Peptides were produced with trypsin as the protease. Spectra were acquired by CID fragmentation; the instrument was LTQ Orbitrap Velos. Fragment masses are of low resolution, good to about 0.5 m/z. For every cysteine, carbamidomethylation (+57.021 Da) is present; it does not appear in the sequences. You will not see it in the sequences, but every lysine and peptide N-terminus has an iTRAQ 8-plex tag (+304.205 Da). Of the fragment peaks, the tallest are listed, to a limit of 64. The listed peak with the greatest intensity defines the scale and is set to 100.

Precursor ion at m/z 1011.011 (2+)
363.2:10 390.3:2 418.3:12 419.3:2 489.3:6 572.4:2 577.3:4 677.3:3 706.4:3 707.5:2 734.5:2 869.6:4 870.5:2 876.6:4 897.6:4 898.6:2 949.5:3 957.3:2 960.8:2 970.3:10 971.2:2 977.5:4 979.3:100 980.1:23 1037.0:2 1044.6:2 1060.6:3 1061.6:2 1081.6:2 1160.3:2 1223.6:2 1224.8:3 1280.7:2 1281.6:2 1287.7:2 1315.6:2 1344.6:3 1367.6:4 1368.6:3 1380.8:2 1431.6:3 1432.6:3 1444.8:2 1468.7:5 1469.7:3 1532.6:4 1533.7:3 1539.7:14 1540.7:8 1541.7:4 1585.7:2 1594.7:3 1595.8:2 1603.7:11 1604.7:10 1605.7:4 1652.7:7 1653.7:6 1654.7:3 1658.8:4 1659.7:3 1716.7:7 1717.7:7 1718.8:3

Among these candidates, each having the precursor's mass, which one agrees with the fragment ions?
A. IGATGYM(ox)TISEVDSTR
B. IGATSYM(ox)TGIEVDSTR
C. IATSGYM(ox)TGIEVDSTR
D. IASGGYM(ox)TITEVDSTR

Answer: C

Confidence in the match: 99%
Marked peaks: 363.2 -> y3; 390.3 -> a1; 418.3 -> b1; 419.3 -> b1 isotope; 489.3 -> b2; 572.4 -> b3-H2O; 577.3 -> y5; 677.3 -> b4; 734.5 -> b5; 869.6 -> a6; 897.6 -> b6; 898.6 -> b6 isotope; 977.5 -> y9; 1044.6 -> b7; 1315.6 -> b10; 1344.6 -> y12; 1431.6 -> y13; 1432.6 -> y13 isotope; 1444.8 -> b11; 1532.6 -> y14; 1533.7 -> y14 isotope; 1603.7 -> y15; 1604.7 -> y15 isotope; 1658.8 -> b13; 1659.7 -> b13 isotope